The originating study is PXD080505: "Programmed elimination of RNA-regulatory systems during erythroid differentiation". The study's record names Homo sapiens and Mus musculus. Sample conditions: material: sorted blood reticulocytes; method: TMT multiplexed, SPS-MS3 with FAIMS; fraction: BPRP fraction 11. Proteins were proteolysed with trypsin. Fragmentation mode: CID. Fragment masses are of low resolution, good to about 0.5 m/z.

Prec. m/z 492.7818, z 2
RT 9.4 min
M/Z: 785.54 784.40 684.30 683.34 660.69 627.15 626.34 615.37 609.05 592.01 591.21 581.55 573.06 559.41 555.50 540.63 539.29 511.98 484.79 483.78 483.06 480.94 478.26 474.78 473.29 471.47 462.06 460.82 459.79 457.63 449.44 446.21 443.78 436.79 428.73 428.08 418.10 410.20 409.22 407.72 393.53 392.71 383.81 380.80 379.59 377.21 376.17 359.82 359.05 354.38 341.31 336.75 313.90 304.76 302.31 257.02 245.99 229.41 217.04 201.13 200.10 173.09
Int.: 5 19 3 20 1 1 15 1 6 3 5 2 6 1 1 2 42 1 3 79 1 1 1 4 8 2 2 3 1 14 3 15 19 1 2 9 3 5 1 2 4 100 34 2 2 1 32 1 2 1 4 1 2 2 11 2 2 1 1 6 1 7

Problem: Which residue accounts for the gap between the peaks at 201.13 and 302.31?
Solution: The difference is 101.18, which corresponds to threonine (T), residue mass 101.05.

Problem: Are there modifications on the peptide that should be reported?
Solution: Yes. To report: a TMT 6/10/11-plex tag on K7.

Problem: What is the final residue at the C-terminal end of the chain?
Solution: It is lysine (K).

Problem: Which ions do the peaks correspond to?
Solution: 376.17: y(1) +K[TMT6plex]; 539.29: y(2) +Y; 626.34: y(3) +S; 683.34: y(4) +G; 784.40: y(5) +T; 392.71: y(5)^2; 449.44: y(6)^2 +I; 201.13: b(2) +SI; 302.31: b(3) +T; 446.21: b(5) +GS; 383.81: y(5)-18^2; 428.08: b(5)-18; 591.21: b(6)-18; 173.09: a(2); 483.78: prec-18^2; 377.21: y(1)+i; 627.15: y(3)+i; 684.30: y(4)+i; 785.54: y(5)+i

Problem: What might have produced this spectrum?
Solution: SITGSYK[TMT6plex] (very high, 99%)

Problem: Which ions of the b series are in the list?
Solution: b2, b3 and b5.

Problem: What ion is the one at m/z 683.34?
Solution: m/z 683.34 is labelled y(4), which refers to the last 4 residues (GSYK), charge 1+.